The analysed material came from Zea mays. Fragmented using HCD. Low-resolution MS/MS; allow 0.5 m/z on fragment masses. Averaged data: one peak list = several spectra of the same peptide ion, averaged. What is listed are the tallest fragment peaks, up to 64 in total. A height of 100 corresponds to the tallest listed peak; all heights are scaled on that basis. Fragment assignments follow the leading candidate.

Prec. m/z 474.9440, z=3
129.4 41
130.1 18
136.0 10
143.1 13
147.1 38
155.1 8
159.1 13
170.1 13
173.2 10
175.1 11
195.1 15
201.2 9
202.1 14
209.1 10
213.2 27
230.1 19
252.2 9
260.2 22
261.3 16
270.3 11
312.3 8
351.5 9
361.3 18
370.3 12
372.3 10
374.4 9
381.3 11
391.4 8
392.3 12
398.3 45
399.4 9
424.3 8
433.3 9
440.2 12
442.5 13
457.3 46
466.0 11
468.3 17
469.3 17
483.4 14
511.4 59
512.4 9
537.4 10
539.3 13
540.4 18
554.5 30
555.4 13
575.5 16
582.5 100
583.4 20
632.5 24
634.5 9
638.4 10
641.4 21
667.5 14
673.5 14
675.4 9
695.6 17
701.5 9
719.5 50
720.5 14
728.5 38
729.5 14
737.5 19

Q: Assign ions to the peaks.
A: 147.1 -> y1 +K | 261.3 -> y2 +N | 469.3 -> y4 +AH | 540.4 -> y5 +A | 641.4 -> y6 +T | 728.5 -> y7 +S | 511.4 -> b5 | 582.5 -> b6 +A | 695.6 -> b7 +L | 442.5 -> b9 2+ +ST | 381.3 -> b4-NH3 or y3-NH3 | 398.3 -> y3 or b4 | 512.4 -> b5 isotope | 583.4 -> b6 isotope | 729.5 -> y7 isotope

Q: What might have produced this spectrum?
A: RAAVLALSTAAHNK
P(correct): 0.99

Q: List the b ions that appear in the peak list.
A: b5, b6, b7 and b9.

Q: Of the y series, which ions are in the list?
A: y1, y2, y4, y5, y6 and y7.

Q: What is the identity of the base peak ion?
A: The m/z 582.5 peak is b6, meaning the first 6 residues (RAAVLA), charge 1+.